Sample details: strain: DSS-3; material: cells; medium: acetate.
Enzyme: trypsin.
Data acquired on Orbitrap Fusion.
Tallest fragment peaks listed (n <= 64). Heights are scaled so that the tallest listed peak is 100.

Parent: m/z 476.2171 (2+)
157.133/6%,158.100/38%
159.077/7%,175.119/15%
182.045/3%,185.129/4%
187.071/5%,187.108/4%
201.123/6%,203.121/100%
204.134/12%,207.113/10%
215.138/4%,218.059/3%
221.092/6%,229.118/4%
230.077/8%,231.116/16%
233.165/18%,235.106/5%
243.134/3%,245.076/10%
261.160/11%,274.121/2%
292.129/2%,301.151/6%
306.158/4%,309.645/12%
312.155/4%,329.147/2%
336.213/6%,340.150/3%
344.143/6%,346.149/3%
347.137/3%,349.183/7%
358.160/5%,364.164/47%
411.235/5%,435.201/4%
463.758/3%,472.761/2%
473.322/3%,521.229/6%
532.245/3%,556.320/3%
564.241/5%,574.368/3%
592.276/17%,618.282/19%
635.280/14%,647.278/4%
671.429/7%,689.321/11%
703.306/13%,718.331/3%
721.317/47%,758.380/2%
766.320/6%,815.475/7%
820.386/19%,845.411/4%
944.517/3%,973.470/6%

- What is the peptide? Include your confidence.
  {"MVEDIC(cam)GK": "99%"}

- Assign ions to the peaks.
  y2-NH3 187.108
VE-CO internal 201.123
a2 203.121
y2 204.134
C(cam)G internal 218.059
VE internal 229.118
b2 231.116
ED internal 245.076
IC(cam) internal 274.121
EDI-H2O internal 340.150
VED internal 344.143
y3-NH3 347.137
EDI internal 358.160
y3 364.164
y5 592.276
y6-H2O 703.306
y6 721.317
y7 820.386
Probably co-isolated: DAMAEEMR/2 at m/z 476.70, with y1 175.119, b2 187.071, y2 306.158, y3 435.201, y4 564.241, y5 635.280, y6 766.320